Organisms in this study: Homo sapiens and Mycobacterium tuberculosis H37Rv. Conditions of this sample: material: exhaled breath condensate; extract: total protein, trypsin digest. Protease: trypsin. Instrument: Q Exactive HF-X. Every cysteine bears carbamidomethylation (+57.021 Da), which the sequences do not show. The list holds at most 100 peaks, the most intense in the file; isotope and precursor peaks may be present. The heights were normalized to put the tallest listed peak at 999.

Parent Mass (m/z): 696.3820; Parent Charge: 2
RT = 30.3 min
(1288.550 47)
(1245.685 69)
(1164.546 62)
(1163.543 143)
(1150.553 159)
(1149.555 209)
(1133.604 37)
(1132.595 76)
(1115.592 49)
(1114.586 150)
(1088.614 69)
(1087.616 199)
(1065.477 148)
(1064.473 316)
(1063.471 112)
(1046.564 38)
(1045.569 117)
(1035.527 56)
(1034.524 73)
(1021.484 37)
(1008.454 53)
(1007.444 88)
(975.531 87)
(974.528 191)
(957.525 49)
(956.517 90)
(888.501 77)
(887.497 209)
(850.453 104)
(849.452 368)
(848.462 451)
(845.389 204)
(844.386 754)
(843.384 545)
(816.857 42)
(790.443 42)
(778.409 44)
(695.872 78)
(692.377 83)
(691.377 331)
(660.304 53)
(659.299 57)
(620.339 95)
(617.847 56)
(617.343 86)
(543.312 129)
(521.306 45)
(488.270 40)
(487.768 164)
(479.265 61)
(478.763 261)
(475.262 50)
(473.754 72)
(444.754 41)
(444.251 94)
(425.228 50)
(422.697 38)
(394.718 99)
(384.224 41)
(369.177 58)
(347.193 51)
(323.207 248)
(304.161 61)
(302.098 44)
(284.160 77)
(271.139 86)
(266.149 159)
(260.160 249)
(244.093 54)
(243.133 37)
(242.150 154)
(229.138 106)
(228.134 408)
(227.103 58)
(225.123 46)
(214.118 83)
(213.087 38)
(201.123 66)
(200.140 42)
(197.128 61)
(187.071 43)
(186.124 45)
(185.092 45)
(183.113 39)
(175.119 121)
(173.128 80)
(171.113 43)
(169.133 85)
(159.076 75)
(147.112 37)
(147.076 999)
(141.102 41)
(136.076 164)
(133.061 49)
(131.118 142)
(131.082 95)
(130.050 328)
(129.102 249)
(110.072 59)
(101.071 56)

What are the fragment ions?
147.076  y1
260.160  y2
347.193  y3
543.312  y5
617.343  y12(2+)
159.076  b2
778.409  b8
849.452  b9
425.228  b9(2+)
473.754  b10(2+)
1045.569  b11
1132.595  b12
1245.685  b13
130.050  y1-17
242.150  y2-18
243.133  y2-17
1114.586  b12-18
131.082  a2
228.134  a3
266.149  APP internal
284.160  PVS internal
323.207  PPK internal
369.177  PAEA internal
620.339  PPKPAE internal
101.071  imm(Q)
229.138  a3 13C
617.847  y12(2+) 13C
850.453  b9 13C
1046.564  b11 13C
1115.592  b12-18 13C
1133.604  b12 13C

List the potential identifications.
- SAPPKPAEAPVSLQ, 0.99